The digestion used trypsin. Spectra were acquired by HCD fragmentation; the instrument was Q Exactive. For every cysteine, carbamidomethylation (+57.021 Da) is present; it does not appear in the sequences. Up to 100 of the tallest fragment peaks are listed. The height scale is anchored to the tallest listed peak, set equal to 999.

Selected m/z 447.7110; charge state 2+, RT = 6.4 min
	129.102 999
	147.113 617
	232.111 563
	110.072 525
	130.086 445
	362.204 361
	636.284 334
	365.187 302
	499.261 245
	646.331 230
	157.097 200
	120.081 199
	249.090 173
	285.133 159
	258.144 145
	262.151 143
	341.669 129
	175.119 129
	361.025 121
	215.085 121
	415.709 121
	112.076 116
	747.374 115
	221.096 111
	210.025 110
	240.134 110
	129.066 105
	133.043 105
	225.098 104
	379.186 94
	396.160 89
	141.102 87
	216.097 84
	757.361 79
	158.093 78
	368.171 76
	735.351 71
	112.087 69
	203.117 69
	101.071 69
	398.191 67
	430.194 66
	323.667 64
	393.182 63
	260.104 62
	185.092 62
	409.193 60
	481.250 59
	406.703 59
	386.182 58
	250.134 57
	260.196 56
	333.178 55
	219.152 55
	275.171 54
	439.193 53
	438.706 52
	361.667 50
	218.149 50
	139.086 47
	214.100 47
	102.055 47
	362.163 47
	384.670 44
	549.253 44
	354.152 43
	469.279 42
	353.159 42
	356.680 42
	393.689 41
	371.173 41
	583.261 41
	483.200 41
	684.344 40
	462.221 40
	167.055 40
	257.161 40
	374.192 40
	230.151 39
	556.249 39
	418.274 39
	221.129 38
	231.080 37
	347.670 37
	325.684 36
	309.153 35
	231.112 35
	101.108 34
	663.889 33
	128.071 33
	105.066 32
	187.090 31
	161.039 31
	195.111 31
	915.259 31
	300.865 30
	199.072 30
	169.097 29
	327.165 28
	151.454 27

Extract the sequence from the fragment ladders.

The 2+ precursor ion, m/z 447.7110, has neutral mass 893.407 Da.

Beginning at water plus a proton (19.018), read the y ions from the C-terminus:
y1 147.113: +128.095 = K
y2 275.171: +128.058 = Q
y3 362.204: +87.033 = S
y4 499.261: +137.057 = H
y5 646.331: +147.070 = F
y6 747.374: +101.043 = T
What remains between the final y ion and the whole peptide (MH+)? 147.04 = M(+15.99)

b series | from N-terminus | start H+ (1.007):
b2 249.090: +248.083 = possibly M(+15.99) + T
b3 396.160: +147.070 = F

The sequence assigned to this spectrum is M(+15.99)TFHSQK, and its computed mass is 893.407 Da.

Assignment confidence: confident, 99%
Fragment matches: {"147.113": "y1", "275.171": "y2", "362.204": "y3", "499.261": "y4", "250.134": "y4^2+", "646.331": "y5", "323.667": "y5^2+", "747.374": "y6", "374.192": "y6^2+", "249.090": "b2", "396.160": "b3", "129.102": "y1-H2O", "130.086": "y1-NH3", "257.161": "y2-H2O", "258.144": "y2-NH3", "481.250": "y4-H2O", "365.187": "y6-H2O^2+", "185.092": "b2-CH4SO", "231.080": "b2-H2O", "556.249": "b5-CH4SO", "221.096": "a2", "415.709": "p-CH4SO^2+", "438.706": "p-H2O^2+", "439.193": "p-NH3^2+", "353.159": "internal HSQ", "368.171": "internal TFH-H2O", "386.182": "internal TFH", "101.071": "Q immonium", "101.108": "K immonium", "110.072": "H immonium", "120.081": "F immonium"}